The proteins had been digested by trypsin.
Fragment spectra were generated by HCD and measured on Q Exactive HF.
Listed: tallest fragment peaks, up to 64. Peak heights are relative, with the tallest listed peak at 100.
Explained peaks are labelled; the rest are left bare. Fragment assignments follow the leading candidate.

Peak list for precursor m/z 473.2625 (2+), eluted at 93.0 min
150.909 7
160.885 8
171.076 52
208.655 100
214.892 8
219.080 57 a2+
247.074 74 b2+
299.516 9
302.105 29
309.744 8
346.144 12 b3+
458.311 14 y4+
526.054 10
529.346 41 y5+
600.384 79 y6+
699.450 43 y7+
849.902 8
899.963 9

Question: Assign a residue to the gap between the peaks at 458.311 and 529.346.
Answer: The gap comes to 71.035. The residue that fits is alanine (A), residue mass 71.037.

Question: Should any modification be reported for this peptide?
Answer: No, nothing to report.

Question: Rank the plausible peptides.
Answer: DMVAAILGR (0.99)